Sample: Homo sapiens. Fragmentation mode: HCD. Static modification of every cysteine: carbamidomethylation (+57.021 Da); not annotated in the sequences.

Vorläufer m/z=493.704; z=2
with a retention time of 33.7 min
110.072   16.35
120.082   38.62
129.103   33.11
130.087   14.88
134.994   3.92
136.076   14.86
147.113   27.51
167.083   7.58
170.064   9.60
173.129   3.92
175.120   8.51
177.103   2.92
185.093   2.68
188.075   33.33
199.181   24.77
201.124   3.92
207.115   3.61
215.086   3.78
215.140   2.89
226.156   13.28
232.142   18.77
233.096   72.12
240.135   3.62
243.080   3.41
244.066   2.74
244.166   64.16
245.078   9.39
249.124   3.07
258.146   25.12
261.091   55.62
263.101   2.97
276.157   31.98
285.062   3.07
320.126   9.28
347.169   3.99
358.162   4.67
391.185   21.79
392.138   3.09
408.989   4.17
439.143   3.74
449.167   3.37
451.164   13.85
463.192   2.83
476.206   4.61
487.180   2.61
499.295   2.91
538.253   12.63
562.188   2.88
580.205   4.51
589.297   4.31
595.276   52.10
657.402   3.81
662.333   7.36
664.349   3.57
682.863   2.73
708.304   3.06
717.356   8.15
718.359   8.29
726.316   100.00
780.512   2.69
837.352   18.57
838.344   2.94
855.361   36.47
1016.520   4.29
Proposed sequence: MEMGFDEK
Match confidence: 99%
Mods: none | Formula: C41H63N9O15S2 | Monoisotopic mass: 985.3885 Da | Explained intensity: 63% | Protein: Ubiquitin-associated domain-containing protein 1 (UBAC1, Q9BSL1) | Species: Homo sapiens | Observed mass: 985.393 Da | Order not fixed by the main ion series: none
Ions assigned: 120.082 imm. F, 129.103 y1-H2O, 130.087 y1-NH3, 147.113 y1, 233.096 a2, 243.080 b2-H2O, 245.078 int(DE), 258.146 y2-H2O, 261.091 b2, 263.101 int(FD), 276.157 y2, 320.126 int(GFD), 391.185 y3, 449.167 int(GFDE), 451.164 int(MGFD), 538.253 y4, 595.276 y5, 708.304 y6-H2O, 726.316 y6, 837.352 y7-H2O, 855.361 y7